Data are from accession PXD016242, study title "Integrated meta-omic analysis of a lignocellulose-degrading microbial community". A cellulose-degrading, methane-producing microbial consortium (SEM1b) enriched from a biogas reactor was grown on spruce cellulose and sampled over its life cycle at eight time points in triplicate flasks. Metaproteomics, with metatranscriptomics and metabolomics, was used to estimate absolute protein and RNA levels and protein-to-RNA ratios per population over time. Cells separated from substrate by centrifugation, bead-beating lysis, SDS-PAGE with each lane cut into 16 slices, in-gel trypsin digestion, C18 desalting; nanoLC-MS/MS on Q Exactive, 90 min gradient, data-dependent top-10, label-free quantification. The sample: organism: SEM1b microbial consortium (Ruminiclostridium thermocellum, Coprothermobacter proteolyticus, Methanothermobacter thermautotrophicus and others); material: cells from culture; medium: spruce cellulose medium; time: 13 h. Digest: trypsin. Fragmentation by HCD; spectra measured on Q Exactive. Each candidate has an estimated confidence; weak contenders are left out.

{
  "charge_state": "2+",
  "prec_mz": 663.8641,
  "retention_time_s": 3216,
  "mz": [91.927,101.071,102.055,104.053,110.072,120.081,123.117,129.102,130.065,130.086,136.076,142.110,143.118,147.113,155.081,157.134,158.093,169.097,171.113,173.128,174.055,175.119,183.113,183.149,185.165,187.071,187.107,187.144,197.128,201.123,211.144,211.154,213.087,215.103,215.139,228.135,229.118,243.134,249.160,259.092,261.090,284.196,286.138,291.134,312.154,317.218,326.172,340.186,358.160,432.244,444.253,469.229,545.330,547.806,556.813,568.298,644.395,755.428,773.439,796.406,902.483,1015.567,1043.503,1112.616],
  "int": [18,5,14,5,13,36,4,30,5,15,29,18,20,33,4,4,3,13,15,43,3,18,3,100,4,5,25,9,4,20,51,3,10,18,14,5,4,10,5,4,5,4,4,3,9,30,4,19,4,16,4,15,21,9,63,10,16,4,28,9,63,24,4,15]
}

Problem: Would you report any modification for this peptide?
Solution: No, none to report.

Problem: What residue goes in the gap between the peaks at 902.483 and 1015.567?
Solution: The difference is 113.084, which corresponds to leucine or isoleucine (L/I), residue mass 113.084.

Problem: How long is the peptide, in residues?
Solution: It has 12 residues.

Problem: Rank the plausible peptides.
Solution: VDPLEEVIDGLK
Estimated confidence: very high

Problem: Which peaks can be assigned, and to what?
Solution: 102.06 E immonium | 129.10 y1-H2O | 130.09 y1-NH3 | 147.11 y1 | 187.11 a2 | 215.10 b2 | 286.14 int(IDG) | 312.15 b3 | 317.22 y3 | 326.17 int(DPL) | 340.19 int(PLE) | 358.16 int(EEV) | 432.24 y4 | 469.23 int(PLEE) | 545.33 y5 | 547.81 y10-H2O^2+ | 556.81 y10^2+ | 568.30 int(PLEEV) | 644.40 y6 | 755.43 y7-H2O | 773.44 y7 | 902.48 y8 | 1015.57 y9 | 1112.62 y10

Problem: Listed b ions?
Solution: b2 and b3.

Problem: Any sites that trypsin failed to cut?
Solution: It has none.

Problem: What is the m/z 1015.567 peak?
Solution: The ion y9 accounts for m/z 1015.567: the last 9 residues (LEEVIDGLK), charge 1+.